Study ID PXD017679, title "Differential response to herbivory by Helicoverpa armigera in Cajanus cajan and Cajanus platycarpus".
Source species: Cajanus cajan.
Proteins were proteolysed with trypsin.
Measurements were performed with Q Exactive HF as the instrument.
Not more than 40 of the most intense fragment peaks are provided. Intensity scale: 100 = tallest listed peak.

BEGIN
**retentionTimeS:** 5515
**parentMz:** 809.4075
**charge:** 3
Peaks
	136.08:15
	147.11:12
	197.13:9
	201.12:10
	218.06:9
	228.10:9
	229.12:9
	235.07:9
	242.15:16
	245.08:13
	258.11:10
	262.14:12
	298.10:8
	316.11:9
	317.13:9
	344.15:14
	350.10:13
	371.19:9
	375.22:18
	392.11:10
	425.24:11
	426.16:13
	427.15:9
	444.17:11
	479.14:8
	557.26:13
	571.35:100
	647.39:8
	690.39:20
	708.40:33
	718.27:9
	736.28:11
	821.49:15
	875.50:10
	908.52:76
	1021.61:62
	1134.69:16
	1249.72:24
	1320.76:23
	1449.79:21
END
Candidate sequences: {"ASSM[Oxidation]DEVLQEADIISLHPVLDK": 0.99}
Chemical formula: C104H172N26O38S
Share of listed intensity explained: 88%
Bonds covered: 13 of 21
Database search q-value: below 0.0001
Protein: glycerate dehydrogenase (KK1_008367, A0A151TQ93)
Residues: 232-253
Protein's organism: Cajanus cajan
Ions assigned:
y5: 571.35
y8: 908.52
y9: 1021.61
y6: 708.40
y11: 1249.72
y12: 1320.76
y13: 1449.79
y6-H2O: 690.39
y3: 375.22
y10: 1134.69
internal LQ: 242.15
y7: 821.49
internal DEV: 344.15
internal SM[Oxidation]D: 350.10
internal DE: 245.08
y2: 262.14
y1: 147.11
b7: 736.28
internal PVLD: 425.24
b5-CH4SO: 444.17
internal QE: 258.11
internal M[Oxidation]DE: 392.11
internal IS: 201.12
internal SM[Oxidation]: 235.07
b7-H2O: 718.27
internal EAD: 316.11
internal LQE: 371.19
b3-H2O: 228.10
internal PV: 197.13
internal EV: 229.12
internal SM[Oxidation]DE: 479.14
internal EAD-H2O: 298.10